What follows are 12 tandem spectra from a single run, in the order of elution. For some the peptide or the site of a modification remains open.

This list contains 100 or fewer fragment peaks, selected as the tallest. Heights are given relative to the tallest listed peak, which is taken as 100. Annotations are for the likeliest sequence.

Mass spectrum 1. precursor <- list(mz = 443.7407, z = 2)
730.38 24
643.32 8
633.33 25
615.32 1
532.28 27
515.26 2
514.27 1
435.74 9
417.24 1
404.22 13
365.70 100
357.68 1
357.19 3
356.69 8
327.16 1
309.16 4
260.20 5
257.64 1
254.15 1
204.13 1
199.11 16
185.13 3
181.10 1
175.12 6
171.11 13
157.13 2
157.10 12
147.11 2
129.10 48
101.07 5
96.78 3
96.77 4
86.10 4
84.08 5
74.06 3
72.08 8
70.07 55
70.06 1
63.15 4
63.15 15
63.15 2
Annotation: immonium P = 70.07 | immonium V = 72.08 | immonium T = 74.06 | immonium Q = 101.07 | a(2)+ = 129.10 | b(2)+ = 157.10 | internal PT-CO = 171.11 | y(1)+ = 175.12 | internal PT-H2O = 181.10 | internal PT = 199.11 | b(3)+ = 254.15 | y(5)-H2O++ = 257.64 | internal PTQ-H2O = 309.16 | internal PTQ = 327.16 | y(7)-H2O++ = 356.69 | y(7)-NH3++ = 357.19 | y(7)++ = 365.70 | y(4)+ = 404.22 | y(5)-H2O+ = 514.27 | y(5)-NH3+ = 515.26 | y(5)+ = 532.28 | y(6)-H2O+ = 615.32 | y(6)+ = 633.33 | y(7)+ = 730.38
Best match: GVPTQSAAR (0.99)
Theoretical neutral mass: 885.4668 Da | Error: +0.0 ppm

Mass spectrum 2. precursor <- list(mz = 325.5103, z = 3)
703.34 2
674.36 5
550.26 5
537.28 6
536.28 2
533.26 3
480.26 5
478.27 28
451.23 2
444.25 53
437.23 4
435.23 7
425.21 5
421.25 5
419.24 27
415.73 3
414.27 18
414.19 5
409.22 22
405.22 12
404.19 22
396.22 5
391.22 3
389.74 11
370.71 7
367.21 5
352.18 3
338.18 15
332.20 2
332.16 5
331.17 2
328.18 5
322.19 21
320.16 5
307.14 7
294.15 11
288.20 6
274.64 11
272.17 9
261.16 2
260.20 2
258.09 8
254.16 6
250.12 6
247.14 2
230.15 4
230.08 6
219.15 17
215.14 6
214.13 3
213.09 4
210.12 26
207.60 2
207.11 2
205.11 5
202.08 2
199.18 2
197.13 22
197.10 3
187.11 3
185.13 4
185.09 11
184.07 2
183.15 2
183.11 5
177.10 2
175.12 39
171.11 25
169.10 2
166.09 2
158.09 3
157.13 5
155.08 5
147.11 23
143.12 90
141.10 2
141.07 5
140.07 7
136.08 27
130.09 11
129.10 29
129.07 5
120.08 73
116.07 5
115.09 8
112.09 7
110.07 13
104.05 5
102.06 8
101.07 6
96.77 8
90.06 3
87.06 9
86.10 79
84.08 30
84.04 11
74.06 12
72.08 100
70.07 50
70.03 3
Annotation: immonium P = 70.07 | immonium T = 74.06 | immonium R-NH3 = 112.09 | immonium F = 120.08 | y(1)+ = 166.09 | y(3)+ = 320.16 | b(6)++ = 328.18 | b(8)-H2O++ = 396.22 | b(8)++ = 405.22 | y(7)++ = 415.73 | y(8)-H2O++ = 435.23 | y(8)++ = 444.25 | y(6)+ = 674.36
Best match: SGRPTRPGF (0.55); alternatively another sequence or form (0.45)

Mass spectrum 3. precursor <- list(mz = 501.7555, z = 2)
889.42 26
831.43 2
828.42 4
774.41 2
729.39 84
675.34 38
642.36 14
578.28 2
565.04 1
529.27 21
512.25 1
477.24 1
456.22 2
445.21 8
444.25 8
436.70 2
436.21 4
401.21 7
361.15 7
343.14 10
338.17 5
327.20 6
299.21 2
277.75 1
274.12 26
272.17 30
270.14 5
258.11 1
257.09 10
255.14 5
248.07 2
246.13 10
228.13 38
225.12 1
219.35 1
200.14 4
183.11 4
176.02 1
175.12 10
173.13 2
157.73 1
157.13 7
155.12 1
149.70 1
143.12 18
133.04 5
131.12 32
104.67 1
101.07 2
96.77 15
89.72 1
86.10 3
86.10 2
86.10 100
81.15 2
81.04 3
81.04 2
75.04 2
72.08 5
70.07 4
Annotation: immonium P = 70.07 | immonium L/I = 86.10 | immonium Q = 101.07 | immonium C(cam) = 133.04 | y(1)+ = 175.12 | a(2)+ = 246.13 | internal C[Carbamidomethyl]S = 248.07 | y(2)-NH3+ = 255.14 | internal QE = 258.11 | y(2)+ = 272.17 | b(2)+ = 274.12 | b(3)-H2O+ = 343.14 | b(3)+ = 361.15 | y(3)+ = 401.21 | y(7)-H2O++ = 436.21 | y(7)-NH3++ = 436.70 | y(7)++ = 445.21 | b(4)-H2O+ = 456.22 | y(4)-NH3+ = 512.25 | y(4)+ = 529.27 | y(5)+ = 642.36 | y(6)+ = 729.39 | y(7)+ = 889.42
Best match: IC[Carbamidomethyl]SIQEPR (0.99)
Theoretical neutral mass: 1001.4964 Da | Error: +0.0 ppm

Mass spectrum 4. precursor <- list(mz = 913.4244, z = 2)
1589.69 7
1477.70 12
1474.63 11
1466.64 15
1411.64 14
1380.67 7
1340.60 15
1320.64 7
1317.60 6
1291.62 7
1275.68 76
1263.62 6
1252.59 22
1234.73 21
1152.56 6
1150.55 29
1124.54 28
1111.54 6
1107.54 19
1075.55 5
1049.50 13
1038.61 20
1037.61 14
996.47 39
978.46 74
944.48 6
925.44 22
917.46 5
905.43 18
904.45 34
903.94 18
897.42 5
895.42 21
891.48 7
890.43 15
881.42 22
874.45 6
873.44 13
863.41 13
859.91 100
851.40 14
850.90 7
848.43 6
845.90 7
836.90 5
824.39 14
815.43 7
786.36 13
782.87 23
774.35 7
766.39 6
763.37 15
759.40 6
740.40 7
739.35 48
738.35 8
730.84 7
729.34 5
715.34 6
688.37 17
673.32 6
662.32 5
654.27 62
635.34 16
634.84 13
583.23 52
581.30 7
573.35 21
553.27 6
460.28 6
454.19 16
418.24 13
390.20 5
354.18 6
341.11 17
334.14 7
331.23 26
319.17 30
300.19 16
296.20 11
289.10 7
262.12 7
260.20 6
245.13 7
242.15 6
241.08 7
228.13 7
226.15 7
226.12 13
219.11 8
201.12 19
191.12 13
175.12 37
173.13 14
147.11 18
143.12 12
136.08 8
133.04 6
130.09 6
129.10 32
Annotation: immonium Y = 136.08 | y(1)+ = 175.12 | b(2)+ = 262.12 | y(3)+ = 319.17 | internal PQQ = 354.18 | y(4)+ = 418.24 | internal PQQQA = 553.27 | y(5)+ = 581.30 | y(13)-NH3++ = 730.84 | y(13)++ = 739.35 | y(14)-NH3++ = 774.35 | y(14)++ = 782.87 | y(7)+ = 824.39 | y(8)+ = 925.44 | y(9)-H2O+ = 978.46 | y(9)+ = 996.47 | y(10)+ = 1124.54 | y(11)+ = 1252.59 | y(12)+ = 1380.67 | y(13)+ = 1477.70
Best match: FNSPQQQATQDYVSGR (0.99)
Theoretical neutral mass: 1824.8391 Da | Error: -2.7 ppm

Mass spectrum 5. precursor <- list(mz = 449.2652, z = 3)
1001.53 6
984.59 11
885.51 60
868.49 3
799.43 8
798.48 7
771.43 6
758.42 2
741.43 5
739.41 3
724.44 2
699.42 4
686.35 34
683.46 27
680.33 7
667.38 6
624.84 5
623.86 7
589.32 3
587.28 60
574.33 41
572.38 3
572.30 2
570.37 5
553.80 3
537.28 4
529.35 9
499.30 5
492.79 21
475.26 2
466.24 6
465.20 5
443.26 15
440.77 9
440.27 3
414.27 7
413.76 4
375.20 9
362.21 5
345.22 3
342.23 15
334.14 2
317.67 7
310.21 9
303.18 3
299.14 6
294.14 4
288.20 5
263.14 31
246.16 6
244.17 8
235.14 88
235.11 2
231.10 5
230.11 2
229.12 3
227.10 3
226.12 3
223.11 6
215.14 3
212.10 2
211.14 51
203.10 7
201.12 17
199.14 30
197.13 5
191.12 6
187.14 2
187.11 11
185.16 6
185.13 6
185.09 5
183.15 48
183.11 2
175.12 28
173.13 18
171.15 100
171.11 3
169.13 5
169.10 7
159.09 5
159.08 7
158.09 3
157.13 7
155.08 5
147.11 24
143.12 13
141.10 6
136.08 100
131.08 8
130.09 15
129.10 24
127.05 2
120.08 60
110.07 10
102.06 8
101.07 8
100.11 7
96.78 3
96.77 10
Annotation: y(1)-H2O+ = 129.10 | y(1)-NH3+ = 130.09 | immonium Y = 136.08 | y(1)+ = 147.11 | a(2)+ = 171.15 | b(2)+ = 199.14 | y(6)++ = 342.23 | b(3)+ = 362.21 | y(4)+ = 414.27 | y(8)++ = 443.26 | internal YVSD = 465.20 | y(9)++ = 492.79 | y(5)+ = 570.37 | y(10)++ = 574.33 | y(11)++ = 623.86 | y(6)+ = 683.46 | y(7)+ = 798.48 | y(8)-NH3+ = 868.49 | y(8)+ = 885.51 | y(9)+ = 984.59
Best match: VVYVSDIRPAVK (0.99)
Theoretical neutral mass: 1344.7765 Da | Error: -2.1 ppm

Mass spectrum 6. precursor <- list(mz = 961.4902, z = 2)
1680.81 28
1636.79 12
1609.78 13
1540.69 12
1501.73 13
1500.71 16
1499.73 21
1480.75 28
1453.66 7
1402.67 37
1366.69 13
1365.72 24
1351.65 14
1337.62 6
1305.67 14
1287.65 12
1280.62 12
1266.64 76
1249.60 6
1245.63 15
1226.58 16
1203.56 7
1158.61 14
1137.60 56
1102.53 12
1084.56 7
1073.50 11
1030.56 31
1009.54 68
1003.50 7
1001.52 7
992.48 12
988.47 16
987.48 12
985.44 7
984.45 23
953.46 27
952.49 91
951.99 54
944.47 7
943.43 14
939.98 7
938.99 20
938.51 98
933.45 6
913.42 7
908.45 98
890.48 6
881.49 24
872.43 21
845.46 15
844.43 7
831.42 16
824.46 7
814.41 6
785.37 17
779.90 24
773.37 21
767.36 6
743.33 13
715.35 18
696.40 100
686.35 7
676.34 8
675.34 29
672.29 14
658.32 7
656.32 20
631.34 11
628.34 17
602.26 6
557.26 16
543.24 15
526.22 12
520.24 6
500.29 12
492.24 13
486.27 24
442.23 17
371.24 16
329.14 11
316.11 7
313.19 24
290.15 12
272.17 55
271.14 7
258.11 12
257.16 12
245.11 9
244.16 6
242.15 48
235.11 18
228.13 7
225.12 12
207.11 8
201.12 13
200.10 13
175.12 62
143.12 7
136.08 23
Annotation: y(1)+ = 175.12 | internal QA = 200.10 | b(2)-NH3+ = 225.12 | b(2)+ = 242.15 | internal EQ = 258.11 | y(2)+ = 272.17 | b(3)+ = 313.19 | internal AED = 316.11 | internal QAE = 329.14 | y(3)+ = 371.24 | b(4)+ = 442.23 | y(4)+ = 486.27 | b(5)+ = 557.26 | b(6)+ = 656.32 | y(6)+ = 696.40 | b(7)-H2O+ = 767.36 | b(7)+ = 785.37 | y(7)+ = 824.46 | y(8)+ = 881.49 | b(8)+ = 913.42 | y(9)+ = 938.51 | prec-H2O++ = 952.49 | b(9)+ = 984.45 | y(10)+ = 1009.54 | y(11)+ = 1137.60 | b(12)+ = 1226.58 | y(12)-NH3+ = 1249.60 | y(12)+ = 1266.64 | y(13)+ = 1365.72 | y(14)+ = 1480.75 | y(15)+ = 1609.78 | y(16)+ = 1680.81
Best match: IQAEDVEQAGGQPIS[Formyl]VPR (0.90)
Theoretical neutral mass: 1920.9541 Da | Error: +6.1 ppm

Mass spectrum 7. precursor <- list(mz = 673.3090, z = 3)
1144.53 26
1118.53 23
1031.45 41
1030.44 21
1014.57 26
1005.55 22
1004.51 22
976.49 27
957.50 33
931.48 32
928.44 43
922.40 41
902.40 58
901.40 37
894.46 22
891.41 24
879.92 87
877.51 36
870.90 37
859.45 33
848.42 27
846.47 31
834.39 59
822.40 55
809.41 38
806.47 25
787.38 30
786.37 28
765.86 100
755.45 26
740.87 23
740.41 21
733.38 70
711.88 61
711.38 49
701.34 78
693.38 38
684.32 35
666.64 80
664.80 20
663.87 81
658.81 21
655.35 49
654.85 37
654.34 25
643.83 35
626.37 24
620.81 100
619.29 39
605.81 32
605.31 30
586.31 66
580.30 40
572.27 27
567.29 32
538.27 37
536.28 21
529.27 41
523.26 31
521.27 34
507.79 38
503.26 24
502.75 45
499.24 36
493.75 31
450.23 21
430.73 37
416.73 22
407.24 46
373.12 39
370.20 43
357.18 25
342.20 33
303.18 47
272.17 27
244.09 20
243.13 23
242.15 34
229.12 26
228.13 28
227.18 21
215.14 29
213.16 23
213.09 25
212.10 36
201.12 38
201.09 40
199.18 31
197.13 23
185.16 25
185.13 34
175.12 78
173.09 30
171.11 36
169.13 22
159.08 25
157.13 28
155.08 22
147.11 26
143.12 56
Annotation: y(1)+ = 175.12 | internal ADG = 244.09 | y(3)+ = 303.18 | b(3)+ = 373.12 | y(11)++ = 586.31 | y(17)+++ = 619.29 | y(12)++ = 643.83 | prec-H2O+++ = 666.64 | y(13)++ = 701.34 | y(14)++ = 765.86 | y(15)++ = 822.40 | y(16)++ = 879.92 | y(17)++ = 928.44
Best match: C[Carbamidomethyl]PDLEDDGVRQLEADGAR isolated at M+2 (0.99)
Theoretical neutral mass: 2014.9014 Da

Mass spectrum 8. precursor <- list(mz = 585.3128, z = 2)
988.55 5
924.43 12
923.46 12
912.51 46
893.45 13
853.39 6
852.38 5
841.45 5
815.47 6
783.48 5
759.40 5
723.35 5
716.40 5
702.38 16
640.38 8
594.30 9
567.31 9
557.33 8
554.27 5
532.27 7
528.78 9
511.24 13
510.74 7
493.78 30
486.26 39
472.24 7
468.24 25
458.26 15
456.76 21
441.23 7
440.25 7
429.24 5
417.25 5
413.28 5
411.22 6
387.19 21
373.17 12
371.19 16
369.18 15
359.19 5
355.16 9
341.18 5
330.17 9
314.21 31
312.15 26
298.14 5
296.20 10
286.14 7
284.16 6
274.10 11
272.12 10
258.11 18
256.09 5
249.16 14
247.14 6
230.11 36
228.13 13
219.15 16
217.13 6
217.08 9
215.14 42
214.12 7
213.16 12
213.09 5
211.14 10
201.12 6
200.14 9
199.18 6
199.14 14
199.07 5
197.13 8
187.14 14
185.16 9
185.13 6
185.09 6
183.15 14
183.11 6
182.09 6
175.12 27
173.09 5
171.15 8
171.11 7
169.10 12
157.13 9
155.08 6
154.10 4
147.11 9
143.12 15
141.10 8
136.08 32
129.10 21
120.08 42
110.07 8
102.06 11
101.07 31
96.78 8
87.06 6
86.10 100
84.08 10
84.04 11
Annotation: immonium E-H2O = 84.04 | immonium L/I = 86.10 | a(1)+ = 101.07 | immonium E = 102.06 | y(1)+ = 175.12 | a(2)+ = 230.11 | b(2)+ = 258.11 | internal GID = 286.14 | b(3)+ = 355.16 | y(3)+ = 417.25 | a(4)+ = 440.25 | y(8)++ = 456.76 | b(4)+ = 468.24 | y(4)+ = 532.27 | y(6)+ = 702.38 | y(7)+ = 815.47 | y(8)+ = 912.51
Best match: [Carbamidomethyl]-AEPLGIDLER (0.65); alternatively AE[Carbamidomethyl]PLGIDLER (0.05); alternatively another sequence or form (0.30)
The peaks do not settle the modification site.

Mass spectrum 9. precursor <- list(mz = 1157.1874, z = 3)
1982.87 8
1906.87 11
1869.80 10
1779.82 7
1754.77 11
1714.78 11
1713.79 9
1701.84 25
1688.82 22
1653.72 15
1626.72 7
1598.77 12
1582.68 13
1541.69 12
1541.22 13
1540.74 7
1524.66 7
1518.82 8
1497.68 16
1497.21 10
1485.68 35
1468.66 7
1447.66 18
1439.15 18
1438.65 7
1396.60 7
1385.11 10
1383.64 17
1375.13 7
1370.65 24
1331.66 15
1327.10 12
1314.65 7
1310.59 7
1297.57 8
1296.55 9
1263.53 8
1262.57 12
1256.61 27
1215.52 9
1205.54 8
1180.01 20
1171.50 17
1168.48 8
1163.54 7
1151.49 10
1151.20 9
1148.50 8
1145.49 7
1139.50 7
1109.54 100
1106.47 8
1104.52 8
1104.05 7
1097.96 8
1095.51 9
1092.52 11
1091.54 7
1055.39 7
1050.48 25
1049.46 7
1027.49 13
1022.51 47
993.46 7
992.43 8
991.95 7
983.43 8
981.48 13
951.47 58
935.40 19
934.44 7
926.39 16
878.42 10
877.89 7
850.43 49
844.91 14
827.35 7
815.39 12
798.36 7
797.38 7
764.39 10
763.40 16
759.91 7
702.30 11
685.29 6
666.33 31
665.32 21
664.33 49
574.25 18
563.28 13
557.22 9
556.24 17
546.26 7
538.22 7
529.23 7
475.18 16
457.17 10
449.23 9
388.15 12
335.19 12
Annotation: y(3)+ = 335.19 | b(4)+ = 388.15 | y(4)+ = 449.23 | b(5)-H2O+ = 457.17 | b(5)+ = 475.18 | y(5)-NH3+ = 546.26 | b(6)-H2O+ = 556.24 | b(6)-NH3+ = 557.22 | y(5)+ = 563.28 | b(6)+ = 574.25 | y(6)+ = 664.33 | b(7)+ = 702.30 | y(7)+ = 763.40 | b(8)-H2O+ = 797.38 | b(8)-NH3+ = 798.36 | b(8)+ = 815.39 | y(8)+ = 850.43 | y(9)-NH3+ = 934.44 | y(9)+ = 951.47 | y(19)-H2O++ = 991.95 | y(19)-NH3++ = 992.43 | y(10)+ = 1022.51 | y(11)-H2O+ = 1091.54 | y(11)-NH3+ = 1092.52 | y(11)+ = 1109.54 | prec-H2O+++ = 1151.20 | b(22)-H2O++ = 1215.52 | y(12)+ = 1256.61 | y(13)+ = 1370.65 | y(14)-NH3+ = 1468.66 | y(14)+ = 1485.68 | y(15)+ = 1598.77 | b(31)-NH3++ = 1653.72 | y(16)+ = 1713.79 | y(16)+ iso1 = 1714.78 | y(19)-H2O+ = 1982.87
Best match: DTGNSVQLEDRH[Oxidation]TDATDIDNFSATSVTNNSTK (0.65); alternatively another sequence or form (0.35)

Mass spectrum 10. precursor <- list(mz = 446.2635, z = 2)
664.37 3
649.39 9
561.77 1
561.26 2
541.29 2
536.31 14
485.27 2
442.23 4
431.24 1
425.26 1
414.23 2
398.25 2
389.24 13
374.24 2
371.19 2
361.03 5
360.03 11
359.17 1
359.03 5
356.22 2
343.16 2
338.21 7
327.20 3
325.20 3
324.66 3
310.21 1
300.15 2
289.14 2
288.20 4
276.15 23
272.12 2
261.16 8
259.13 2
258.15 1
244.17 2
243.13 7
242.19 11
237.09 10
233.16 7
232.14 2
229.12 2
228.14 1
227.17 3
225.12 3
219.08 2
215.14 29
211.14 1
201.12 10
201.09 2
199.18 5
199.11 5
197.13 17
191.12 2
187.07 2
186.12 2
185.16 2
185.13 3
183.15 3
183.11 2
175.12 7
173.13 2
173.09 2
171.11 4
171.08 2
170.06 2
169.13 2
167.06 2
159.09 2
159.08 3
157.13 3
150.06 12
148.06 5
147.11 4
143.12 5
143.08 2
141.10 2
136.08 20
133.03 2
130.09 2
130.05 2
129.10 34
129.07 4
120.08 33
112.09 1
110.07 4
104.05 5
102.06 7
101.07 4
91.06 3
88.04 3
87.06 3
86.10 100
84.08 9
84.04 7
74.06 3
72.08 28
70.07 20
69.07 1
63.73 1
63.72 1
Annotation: immonium E-H2O = 84.04 | immonium K-NH3 = 84.08 | immonium L/I = 86.10 | a(1)+ = 102.06 | immonium F = 120.08 | y(1)-H2O+ = 130.05 | y(1)+ = 148.06 | internal IL-CO = 199.18 | a(2)+ = 215.14 | b(2)-H2O+ = 225.12 | internal IL = 227.17 | internal LF-CO = 233.16 | internal LK = 242.19 | b(2)+ = 243.13 | y(2)-H2O+ = 258.15 | y(2)-NH3+ = 259.13 | internal LF = 261.16 | y(2)+ = 276.15 | y(5)++ = 325.20 | b(3)-H2O+ = 338.21 | b(3)+ = 356.22 | internal ILF = 374.24 | y(3)+ = 389.24 | b(4)-H2O+ = 485.27 | y(4)+ = 536.31 | y(5)+ = 649.39
Best match: EILFLKE (0.95)
Theoretical neutral mass: 890.5113 Da | Error: +1.3 ppm

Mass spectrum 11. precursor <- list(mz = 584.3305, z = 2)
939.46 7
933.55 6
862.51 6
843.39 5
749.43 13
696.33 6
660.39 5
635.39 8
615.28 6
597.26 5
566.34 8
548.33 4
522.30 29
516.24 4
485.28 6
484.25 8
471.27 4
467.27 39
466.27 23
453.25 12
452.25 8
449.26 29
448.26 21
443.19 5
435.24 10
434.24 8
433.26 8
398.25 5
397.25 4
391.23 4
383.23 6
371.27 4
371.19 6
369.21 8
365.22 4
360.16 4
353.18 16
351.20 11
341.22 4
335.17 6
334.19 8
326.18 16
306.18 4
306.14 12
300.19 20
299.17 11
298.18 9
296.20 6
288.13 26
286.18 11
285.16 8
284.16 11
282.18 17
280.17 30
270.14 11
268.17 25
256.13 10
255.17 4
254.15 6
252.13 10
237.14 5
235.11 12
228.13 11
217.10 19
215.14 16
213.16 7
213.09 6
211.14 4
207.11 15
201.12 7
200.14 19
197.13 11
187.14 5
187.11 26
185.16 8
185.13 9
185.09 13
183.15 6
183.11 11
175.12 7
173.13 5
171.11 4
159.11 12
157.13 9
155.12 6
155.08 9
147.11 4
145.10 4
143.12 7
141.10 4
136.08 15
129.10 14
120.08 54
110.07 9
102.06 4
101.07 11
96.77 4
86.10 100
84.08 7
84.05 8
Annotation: immonium L/I = 86.10 | immonium H = 110.07 | immonium F = 120.08 | y(2)-H2O+ = 171.11 | a(2)+ = 207.11 | b(2)-H2O+ = 217.10 | b(2)+ = 235.11 | b(3)-H2O+ = 288.13 | internal ALN = 299.17 | b(3)+ = 306.14 | y(3)+ = 326.18 | internal PVH = 334.19 | internal LNL = 341.22 | internal PVHV = 433.26 | b(5)-NH3+ = 516.24 | y(5)+ = 522.30 | y(6)+ = 635.39 | y(7)+ = 749.43 | y(8)+ = 862.51 | y(9)+ = 933.55
Best match: FSALNLPVHVA (0.99)
Theoretical neutral mass: 1166.6448 Da | Error: +1.4 ppm

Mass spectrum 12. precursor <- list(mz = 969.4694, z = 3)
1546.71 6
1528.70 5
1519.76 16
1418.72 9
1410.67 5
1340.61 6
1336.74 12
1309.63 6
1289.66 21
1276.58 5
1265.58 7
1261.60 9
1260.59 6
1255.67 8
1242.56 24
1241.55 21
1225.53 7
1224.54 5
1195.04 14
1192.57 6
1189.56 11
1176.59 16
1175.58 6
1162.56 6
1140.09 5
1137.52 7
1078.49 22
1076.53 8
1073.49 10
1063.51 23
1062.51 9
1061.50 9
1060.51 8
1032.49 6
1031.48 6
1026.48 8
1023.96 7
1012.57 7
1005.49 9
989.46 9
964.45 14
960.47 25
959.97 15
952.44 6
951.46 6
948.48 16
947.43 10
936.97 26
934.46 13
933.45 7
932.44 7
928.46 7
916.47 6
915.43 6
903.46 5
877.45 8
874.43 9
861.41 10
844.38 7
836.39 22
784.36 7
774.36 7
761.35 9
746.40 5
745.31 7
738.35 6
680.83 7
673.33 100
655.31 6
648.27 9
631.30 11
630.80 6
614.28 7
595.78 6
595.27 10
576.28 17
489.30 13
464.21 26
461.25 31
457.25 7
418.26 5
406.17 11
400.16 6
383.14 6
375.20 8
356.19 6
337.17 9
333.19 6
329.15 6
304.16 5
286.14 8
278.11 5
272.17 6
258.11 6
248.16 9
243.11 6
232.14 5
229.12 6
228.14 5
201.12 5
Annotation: y(2)+ = 232.14 | y(3)+ = 333.19 | b(4)+ = 356.19 | y(5)+ = 461.25 | y(7)-NH3+ = 655.31 | b(7)-NH3+ = 745.31 | y(14)++ = 774.36 | b(8)-NH3+ = 844.38 | b(8)+ = 861.41 | b(17)++ = 915.43 | b(9)+ = 932.44 | b(10)+ = 1060.51 | b(10)+ iso1 = 1061.50 | b(10)+ iso2 = 1062.51 | b(11)+ = 1189.56 | b(12)-H2O+ = 1242.56 | b(12)+ = 1260.59 | b(12)+ iso1 = 1261.60 | y(13)+ = 1410.67
Best match: LAGNYDQVAQEAVHAVYNQYPNGATGR (0.40); alternatively another sequence or form (0.60)

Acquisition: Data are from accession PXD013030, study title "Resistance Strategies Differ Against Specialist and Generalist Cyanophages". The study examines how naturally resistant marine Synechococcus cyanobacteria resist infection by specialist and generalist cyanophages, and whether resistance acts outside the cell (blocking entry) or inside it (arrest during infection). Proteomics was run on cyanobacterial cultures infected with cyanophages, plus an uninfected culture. Digestion of the proteins employed trypsin. Instrument used: Q Exactive. Fragmentation used: HCD.